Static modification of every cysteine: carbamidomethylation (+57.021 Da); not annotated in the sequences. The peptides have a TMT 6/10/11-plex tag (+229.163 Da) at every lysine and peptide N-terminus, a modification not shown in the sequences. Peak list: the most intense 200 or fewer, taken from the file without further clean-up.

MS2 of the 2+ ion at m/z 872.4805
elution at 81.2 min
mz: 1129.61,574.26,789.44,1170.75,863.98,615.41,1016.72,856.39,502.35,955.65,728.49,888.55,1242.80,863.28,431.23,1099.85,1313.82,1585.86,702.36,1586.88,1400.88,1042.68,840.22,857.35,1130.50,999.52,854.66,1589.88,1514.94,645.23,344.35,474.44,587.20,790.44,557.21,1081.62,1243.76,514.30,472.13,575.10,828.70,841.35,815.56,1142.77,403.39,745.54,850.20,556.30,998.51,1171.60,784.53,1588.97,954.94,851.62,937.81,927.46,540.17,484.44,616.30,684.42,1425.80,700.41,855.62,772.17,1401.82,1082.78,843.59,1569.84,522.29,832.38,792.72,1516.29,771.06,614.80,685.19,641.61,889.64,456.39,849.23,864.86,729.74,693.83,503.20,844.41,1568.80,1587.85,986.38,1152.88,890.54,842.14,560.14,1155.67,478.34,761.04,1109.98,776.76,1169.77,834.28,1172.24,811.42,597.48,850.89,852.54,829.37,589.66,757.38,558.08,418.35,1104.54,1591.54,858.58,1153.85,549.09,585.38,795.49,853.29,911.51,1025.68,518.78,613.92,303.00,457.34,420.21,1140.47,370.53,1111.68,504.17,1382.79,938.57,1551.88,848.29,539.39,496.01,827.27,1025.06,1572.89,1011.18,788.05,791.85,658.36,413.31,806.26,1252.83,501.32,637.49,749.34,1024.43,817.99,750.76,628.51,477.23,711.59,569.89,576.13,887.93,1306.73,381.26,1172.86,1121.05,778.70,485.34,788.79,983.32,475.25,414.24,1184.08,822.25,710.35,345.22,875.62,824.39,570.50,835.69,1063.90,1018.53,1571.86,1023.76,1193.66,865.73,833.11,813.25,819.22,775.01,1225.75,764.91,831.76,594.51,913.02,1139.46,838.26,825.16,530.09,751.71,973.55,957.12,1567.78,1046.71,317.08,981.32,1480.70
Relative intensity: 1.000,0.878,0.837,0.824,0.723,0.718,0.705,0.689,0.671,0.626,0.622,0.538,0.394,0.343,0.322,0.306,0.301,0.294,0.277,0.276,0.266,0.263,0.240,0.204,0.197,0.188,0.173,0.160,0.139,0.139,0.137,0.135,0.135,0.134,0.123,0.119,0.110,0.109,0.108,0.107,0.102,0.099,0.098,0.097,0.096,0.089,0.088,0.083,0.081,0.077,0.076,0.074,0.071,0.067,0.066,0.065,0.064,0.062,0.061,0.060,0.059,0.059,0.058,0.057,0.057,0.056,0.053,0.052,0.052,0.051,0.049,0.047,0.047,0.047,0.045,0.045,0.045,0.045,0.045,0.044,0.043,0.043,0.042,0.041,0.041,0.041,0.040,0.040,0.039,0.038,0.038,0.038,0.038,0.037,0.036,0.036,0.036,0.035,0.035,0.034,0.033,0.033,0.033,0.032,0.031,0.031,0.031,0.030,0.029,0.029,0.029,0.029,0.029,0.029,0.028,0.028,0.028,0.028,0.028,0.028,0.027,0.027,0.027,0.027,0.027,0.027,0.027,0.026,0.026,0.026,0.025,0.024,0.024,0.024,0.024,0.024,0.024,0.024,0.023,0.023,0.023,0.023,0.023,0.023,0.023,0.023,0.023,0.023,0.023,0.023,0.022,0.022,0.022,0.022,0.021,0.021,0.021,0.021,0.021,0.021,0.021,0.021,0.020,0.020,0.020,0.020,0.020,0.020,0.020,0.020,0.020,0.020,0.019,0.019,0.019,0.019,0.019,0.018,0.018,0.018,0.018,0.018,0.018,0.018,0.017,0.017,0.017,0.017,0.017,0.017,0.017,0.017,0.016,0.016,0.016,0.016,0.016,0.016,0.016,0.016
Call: NSAILQVSGAPGTSGR [confident, 99%]
Modifications: only the fixed ones; Error: -0.8 ppm; Share of listed intensity explained: 63%; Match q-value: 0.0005; Source protein: Ion-transporting P-type ATPase (PAPYR_4941, A0ABQ8UL26); Taxon: Paratrimastix pyriformis; Precursor neutral mass: 1742.946 Da; Stretches of unproven order: G9-A10, S14-G15
Labelled peaks: 344.35 b1, 403.39 a2, 413.31 b2-H2O, 420.21 y4, 431.23 b2, 474.44 a3, 477.23 y5, 484.44 b3-H2O, 502.35 b3, 503.20 b3 iso1, 556.30 y6-H2O, 574.26 y6, 575.10 y6 iso1, 597.48 b4-H2O, 615.41 b4, 616.30 b4 iso1, 684.42 y8-H2O, 702.36 y8, 711.59 b5-NH3, 728.49 b5, 789.44 y9, 790.44 y9 iso1, 856.39 b6, 857.35 b6 iso1, 863.28 prec-H2O^2, 888.55 y10, 889.64 y10 iso1, 955.65 b7, 998.51 y11-H2O, 999.52 y11-NH3, 1016.72 y11, 1025.68 b8-NH3, 1042.68 b8, 1081.62 b9-H2O, 1082.78 b9-H2O iso1, 1111.68 y12-H2O, 1129.61 y12, 1130.50 y12 iso1, 1142.77 a10, 1170.75 b10, 1171.60 b10 iso1, 1242.80 y13, 1243.76 y13 iso1, 1313.82 y14, 1382.79 y15-H2O, 1400.88 y15, 1401.82 y15 iso1, 1425.80 b13, 1551.88 b15-H2O, 1569.84 b15

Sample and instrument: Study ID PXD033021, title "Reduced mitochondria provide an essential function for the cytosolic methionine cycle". Sample source (organism): Paratrimastix pyriformis. The sample: material: cells; tmt channels: differential centrifugation subcellular fractions (LOPIT). Digestion of the proteins employed trypsin. Run on Orbitrap Fusion, fragmented with CID. Fragment m/z values are accurate only to about 0.5.